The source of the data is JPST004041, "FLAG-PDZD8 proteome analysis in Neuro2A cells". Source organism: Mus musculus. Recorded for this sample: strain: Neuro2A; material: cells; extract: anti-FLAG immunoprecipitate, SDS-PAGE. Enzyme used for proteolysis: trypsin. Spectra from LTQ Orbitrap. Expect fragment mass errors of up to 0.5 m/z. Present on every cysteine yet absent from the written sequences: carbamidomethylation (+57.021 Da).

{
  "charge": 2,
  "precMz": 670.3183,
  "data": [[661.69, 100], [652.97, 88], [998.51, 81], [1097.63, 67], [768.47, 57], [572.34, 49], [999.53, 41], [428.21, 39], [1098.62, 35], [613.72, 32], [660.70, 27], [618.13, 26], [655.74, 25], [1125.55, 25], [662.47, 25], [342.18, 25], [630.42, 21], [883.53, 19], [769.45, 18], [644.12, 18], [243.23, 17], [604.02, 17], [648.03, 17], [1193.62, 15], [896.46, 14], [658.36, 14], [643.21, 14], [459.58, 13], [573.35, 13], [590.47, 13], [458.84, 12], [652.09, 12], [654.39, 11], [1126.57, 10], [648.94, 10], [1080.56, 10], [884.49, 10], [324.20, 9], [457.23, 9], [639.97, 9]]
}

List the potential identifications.
NKVDDCNYAIK
Assignment confidence: 99%

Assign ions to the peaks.
| m/z | ion |
|---|---|
| 768.47 | y6 |
| 883.53 | y7 +D |
| 998.51 | y8 +D |
| 1097.63 | y9 +V |
| 613.72 | y10++ +K |
| 243.23 | b2 +NK |
| 342.18 | b3 +V |
| 457.23 | b4 +D |
| 572.34 | b5 +D |
| 1080.56 | b9 |
| 1193.62 | b10 +I |
| 324.20 | b3-H2O |
| 661.69 | p-H2O++ |
| 573.35 | b5 isotope |
| 769.45 | y6 isotope |
| 884.49 | y7 isotope |
| 999.53 | y8 isotope |
| 1098.62 | y9 isotope |